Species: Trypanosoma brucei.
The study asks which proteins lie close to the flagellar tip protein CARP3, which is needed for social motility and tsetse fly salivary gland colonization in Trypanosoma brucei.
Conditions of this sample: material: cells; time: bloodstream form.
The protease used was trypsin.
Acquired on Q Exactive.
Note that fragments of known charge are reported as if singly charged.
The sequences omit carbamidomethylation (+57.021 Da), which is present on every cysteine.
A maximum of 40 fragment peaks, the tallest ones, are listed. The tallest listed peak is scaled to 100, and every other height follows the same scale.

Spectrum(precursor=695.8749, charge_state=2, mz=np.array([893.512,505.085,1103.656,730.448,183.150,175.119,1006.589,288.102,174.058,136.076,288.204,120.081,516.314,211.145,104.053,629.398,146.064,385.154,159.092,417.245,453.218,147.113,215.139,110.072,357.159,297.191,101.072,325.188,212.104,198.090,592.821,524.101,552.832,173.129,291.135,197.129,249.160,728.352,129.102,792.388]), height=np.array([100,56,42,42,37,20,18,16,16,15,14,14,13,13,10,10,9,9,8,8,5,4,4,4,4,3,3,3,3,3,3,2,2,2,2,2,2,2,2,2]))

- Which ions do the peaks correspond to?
  175.119 y1 +R | 288.204 y2 +L | 417.245 y3 +E | 516.314 y4 +V | 629.398 y5 +L | 730.448 y6 +T | 893.512 y7 +Y | 1006.589 y8 +I | 1103.656 y9 +P | 174.058 b1 +[Acetyl]-M | 288.102 b2 +N | 385.154 b3 +P | 146.064 a1 | 357.159 a3 | 183.150 internal PI-CO | 197.129 internal TL-H2O | 211.145 internal PI | 212.104 internal NP | 215.139 internal TL | 325.188 internal NPI | 104.053 immonium M | 136.076 immonium Y

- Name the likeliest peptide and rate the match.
  [Acetyl]-MNPIYTLVELR, 0.99

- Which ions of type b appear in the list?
  b1, b2 and b3.

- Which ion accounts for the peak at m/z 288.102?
  The peak at m/z 288.102 belongs to b2, i.e. the first 2 residues (MN), charge 1+.

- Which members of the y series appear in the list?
  y1, y2, y3, y4, y5, y6, y7, y8 and y9.